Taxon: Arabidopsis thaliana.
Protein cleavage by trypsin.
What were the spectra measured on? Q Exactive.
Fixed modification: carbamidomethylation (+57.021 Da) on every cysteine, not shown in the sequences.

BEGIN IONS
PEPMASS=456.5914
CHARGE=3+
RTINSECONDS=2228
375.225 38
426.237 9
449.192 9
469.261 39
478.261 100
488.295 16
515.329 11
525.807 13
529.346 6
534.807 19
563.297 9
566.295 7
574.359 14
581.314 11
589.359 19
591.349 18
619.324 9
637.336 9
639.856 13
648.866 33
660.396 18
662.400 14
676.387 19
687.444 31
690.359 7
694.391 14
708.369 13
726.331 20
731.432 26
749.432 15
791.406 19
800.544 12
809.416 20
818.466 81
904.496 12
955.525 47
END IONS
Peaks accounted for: 375.225 = y3, 589.359 = y5, 660.396 = y6, 731.432 = y7, 818.466 = y8, 955.525 = y9, 478.261 = y9^2+, 534.807 = y10^2+, 591.349 = y11^2+, 648.866 = y12^2+, 637.336 = b6, 708.369 = b7, 469.261 = y9-H2O^2+, 525.807 = y10-H2O^2+, 639.856 = y12-H2O^2+, 619.324 = b6-H2O, 690.359 = b7-H2O
Call: ADLIHSAATILDK - 99%
Mods: none
Molecular formula: C60H102N16O20
Calculated mass: 1366.7456 Da
Explained intensity: 65%
Bonds covered: 9 of 12
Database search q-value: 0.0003
Neutral mass: 1366.752 Da
Residues whose order the peaks leave open: T9-I10, L11-K13